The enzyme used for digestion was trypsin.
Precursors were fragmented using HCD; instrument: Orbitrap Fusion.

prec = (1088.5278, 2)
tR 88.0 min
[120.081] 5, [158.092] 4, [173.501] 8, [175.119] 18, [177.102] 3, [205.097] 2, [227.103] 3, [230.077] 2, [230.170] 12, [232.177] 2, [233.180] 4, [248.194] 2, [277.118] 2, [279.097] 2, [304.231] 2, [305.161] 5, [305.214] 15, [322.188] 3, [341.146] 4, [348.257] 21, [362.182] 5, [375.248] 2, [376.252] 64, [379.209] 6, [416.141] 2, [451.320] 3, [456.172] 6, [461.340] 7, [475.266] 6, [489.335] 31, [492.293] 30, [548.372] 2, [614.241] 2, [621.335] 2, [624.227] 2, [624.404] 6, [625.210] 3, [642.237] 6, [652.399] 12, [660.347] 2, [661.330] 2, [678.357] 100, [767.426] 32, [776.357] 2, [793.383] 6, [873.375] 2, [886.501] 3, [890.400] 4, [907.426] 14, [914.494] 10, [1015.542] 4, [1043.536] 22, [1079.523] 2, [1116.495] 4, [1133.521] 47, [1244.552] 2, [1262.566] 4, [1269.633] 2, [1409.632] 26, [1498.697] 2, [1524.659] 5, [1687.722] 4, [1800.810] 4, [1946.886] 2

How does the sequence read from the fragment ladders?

Converting the precursor at m/z 1088.5278 (2+) to neutral mass gives 2175.041 Da.

The y ladder begins at 19.018 (water plus a proton) and is read from the C-terminus:
y1 175.119: +156.101 = R
y2 322.188: +147.069 = F
y3 379.209: +57.021 = G
y4 492.293: +113.084 = L/I
y5 621.335: +129.042 = E
y6 678.357: +57.022 = G
y7 793.383: +115.026 = D
y8 907.426: +114.043 = N
y10 1133.521: +226.095 = a gap that could be E + P
y11 1262.566: +129.045 = E
y12 1409.632: +147.066 = F
y13 1524.659: +115.027 = D
y14 1687.722: +163.063 = Y
y15 1800.810: +113.088 = L/I
Subtract the last y ion from the whole peptide (MH+): 375.24 = A with the terminal +304.21

The b-ion series, read from the N-terminus, with a start of 1.007 (one proton):
b1 376.252: +375.245 = A with the terminal +304.21
b2 489.335: +113.083 = L/I
b3 652.399: +163.064 = Y
b4 767.426: +115.027 = D
b5 914.494: +147.068 = F
b6 1043.536: +129.042 = E
b8 1269.633: +226.097 = a gap that could be E + P
b10 1498.697: +229.064 = a gap that could be D + N

From these steps alone: (+304.21)-ALYDFE{226.097}NDGELGFR. Mass does not tell L from I, so L stands for either.

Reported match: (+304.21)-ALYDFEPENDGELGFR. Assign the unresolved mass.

226.097 Da is PE, whose residues add up to 226.095.
Calculated mass 2175.045 Da; observed 2175.041 Da.

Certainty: 0.99
Matched peaks: 175.119: y1; 322.188: y2; 379.209: y3; 492.293: y4; 621.335: y5; 678.357: y6; 793.383: y7; 907.426: y8; 1133.521: y10; 1262.566: y11; 1409.632: y12; 1524.659: y13; 1687.722: y14; 1800.810: y15; 376.252: b1; 489.335: b2; 652.399: b3; 767.426: b4; 914.494: b5; 1043.536: b6; 1269.633: b8; 1498.697: b10; 158.092: y1-NH3; 305.161: y2-NH3; 362.182: y3-NH3; 475.266: y4-NH3; 660.347: y6-H2O; 661.330: y6-NH3; 776.357: y7-NH3; 890.400: y8-NH3; 1116.495: y10-NH3; 1244.552: y11-H2O; 348.257: a1; 461.340: a2; 624.404: a3; 886.501: a5; 1015.542: a6; 1079.523: p-H2O(2+); 177.102: internal GF-CO; 205.097: internal GF; 227.103: internal EP; 230.077: internal ND; 277.118: internal FE; 279.097: internal YD; 341.146: internal PEN; 416.141: internal ENDG; 456.172: internal PEND; 642.237: internal PENDGE; 120.081: imm F; 305.214: intact tag